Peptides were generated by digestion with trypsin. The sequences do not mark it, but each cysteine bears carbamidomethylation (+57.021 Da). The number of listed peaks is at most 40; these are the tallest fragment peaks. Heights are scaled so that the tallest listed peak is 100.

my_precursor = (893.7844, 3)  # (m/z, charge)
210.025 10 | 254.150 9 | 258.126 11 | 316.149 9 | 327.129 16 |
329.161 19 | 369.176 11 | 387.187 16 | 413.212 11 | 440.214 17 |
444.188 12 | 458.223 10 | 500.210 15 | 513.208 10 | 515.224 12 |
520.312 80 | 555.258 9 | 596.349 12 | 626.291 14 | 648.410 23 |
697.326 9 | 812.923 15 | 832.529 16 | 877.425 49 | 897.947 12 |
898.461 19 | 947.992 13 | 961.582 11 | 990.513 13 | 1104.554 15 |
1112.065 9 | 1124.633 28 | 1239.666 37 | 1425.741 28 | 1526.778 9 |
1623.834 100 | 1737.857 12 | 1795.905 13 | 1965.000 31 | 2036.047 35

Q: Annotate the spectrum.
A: y_4 = 520.312, y_5 = 648.410, y_7 = 832.529, y_8 = 961.582, y_9 = 1124.633, y_10 = 1239.666, y_11 = 1425.741, y_12 = 1526.778, y_13 = 1623.834, y_14 = 1737.857, y_15++ = 897.947, y_17 = 1965.000, y_18 = 2036.047, b_4 = 387.187, b_5 = 458.223, b_3-H2O = 254.150, b_4-H2O = 369.176, b_5-H2O = 440.214, b_6-H2O = 626.291, b_7-H2O = 697.326, internal SID = 316.149, internal AWA = 329.161, internal DAWA = 444.188, internal PTWD = 500.210

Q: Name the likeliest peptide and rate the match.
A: ASIDAWAAVGNPTWDYEALKPYLK - 0.99

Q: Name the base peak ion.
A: For m/z 1623.834, the assignment is y_13: the last 13 residues (PTWDYEALKPYLK), charge 1+.

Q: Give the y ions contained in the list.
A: y4, y5, y7, y8, y9, y10, y11, y12, y13, y14, y15, y17 and y18.

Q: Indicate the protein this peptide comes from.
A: Glucose-methanol-choline oxidoreductase N-terminal domain-containing protein (SMACR_03818, A0A8S8ZLY7), residues 125 to 148.